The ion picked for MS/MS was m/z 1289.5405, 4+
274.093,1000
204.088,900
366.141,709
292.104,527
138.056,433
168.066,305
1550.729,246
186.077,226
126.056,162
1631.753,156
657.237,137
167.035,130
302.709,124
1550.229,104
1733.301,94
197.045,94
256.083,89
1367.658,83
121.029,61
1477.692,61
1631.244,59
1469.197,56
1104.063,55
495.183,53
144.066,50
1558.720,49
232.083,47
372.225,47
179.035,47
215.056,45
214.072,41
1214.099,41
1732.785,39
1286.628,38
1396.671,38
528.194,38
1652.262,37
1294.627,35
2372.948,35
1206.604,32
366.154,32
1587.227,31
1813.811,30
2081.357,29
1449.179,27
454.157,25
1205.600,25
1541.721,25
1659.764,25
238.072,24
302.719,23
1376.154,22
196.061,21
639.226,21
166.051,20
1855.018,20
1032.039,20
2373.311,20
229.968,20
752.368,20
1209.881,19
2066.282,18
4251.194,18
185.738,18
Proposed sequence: no peptide assigned

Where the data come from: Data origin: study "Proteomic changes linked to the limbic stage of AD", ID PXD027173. The biological material was derived from Homo sapiens. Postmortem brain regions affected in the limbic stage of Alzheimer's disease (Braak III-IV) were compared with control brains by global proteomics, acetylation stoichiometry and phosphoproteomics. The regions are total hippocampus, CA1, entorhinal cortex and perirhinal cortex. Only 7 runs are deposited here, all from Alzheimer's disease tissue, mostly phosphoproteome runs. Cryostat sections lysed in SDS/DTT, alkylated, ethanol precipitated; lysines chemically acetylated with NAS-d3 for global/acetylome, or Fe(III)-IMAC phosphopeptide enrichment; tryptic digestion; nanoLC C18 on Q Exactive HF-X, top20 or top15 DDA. The sample: material: brain tissue, perirhinal cortex; clinical group: Alzheimer's disease (Braak stage III-IV); extract: Fe(III)-IMAC phosphopeptide enrichment. Peptides were produced with trypsin as the protease. Fragmentation was done with HCD.